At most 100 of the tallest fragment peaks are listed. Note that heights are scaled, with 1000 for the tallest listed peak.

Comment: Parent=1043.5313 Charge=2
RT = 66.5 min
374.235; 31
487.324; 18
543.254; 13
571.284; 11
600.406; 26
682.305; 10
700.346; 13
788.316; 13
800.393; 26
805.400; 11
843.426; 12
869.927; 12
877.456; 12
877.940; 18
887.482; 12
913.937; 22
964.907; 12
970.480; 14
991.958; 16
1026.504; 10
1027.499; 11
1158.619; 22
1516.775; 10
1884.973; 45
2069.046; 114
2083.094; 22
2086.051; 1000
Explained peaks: 374.235 = y3+; 487.324 = y4+; 571.284 = b5+; 600.406 = y5+; 682.305 = b6-NH3+; 800.393 = b7+; 877.456 = y14-H2O++; 877.940 = y14-NH3++; 913.937 = b15++; 970.480 = b16++; 1158.619 = y9+; 1884.973 = y15+; 2086.051 = precursor+
Rank 1: SNIQQQTQEYEHLLNIK, 0.99
Modified residues: none | Precursor mass error: -0.5 ppm | Matched intensity: 82% | Cleavages seen: 9 of 16 | Precursor neutral mass: 2085.048 Da | Stretches of unproven order: S1-N2, I3-Q5, Q6-T7, E9-H12

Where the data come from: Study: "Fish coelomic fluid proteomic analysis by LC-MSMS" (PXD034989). Enzyme used for proteolysis: trypsin. The data come from timsTOF Pro.